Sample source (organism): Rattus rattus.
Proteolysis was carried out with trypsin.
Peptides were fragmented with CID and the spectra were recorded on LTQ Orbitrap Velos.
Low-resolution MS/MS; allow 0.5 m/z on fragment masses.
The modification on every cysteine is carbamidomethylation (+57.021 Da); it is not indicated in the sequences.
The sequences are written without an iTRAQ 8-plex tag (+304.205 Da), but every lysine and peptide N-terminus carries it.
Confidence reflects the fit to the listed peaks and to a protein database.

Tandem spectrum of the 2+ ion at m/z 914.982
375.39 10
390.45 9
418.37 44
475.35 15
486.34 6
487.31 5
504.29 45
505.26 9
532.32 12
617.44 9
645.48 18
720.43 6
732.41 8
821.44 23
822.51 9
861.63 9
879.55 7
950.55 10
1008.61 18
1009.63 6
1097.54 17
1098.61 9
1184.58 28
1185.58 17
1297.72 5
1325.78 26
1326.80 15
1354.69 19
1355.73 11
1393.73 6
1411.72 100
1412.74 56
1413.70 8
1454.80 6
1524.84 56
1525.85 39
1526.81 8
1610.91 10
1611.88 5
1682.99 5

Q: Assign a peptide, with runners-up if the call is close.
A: IGGLSFETTDESLR
Posterior probability: 99%
Other candidates: none

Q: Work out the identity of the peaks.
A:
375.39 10 y3
390.45 9 a1
418.37 44 b1
475.35 15 b2
486.34 6 y4-H2O
487.31 5 unknown
504.29 45 y4
505.26 9 y4 isotope
532.32 12 b3
617.44 9 a4
645.48 18 b4
720.43 6 y6
732.41 8 b5
821.44 23 y7
822.51 9 y7 isotope
861.63 9 b6-H2O
879.55 7 b6
950.55 10 y8
1008.61 18 b7
1009.63 6 b7 isotope
1097.54 17 y9
1098.61 9 y9 isotope
1184.58 28 y10
1185.58 17 y10 isotope
1297.72 5 unknown
1325.78 26 b10
1326.80 15 b10 isotope
1354.69 19 y12
1355.73 11 y12 isotope
1393.73 6 y13-H2O
1411.72 100 y13
1412.74 56 y13 isotope
1413.70 8 unknown
1454.80 6 b11
1524.84 56 unknown
1525.85 39 unknown
1526.81 8 unknown
1610.91 10 unknown
1611.88 5 unknown
1682.99 5 unknown

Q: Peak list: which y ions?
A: y3, y4, y6, y7, y8, y9, y10, y12 and y13.

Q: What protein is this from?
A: Heterogeneous nuclear ribonucleoprotein A1 (Hnrnpa1, P04256, Rattus norvegicus), residues 18 to 31.

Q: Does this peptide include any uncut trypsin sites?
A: The peptide contains none.

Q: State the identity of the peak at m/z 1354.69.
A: mz=1354.69; ion=y12; description=the last 12 residues (GLSFETTDESLR), charge 1+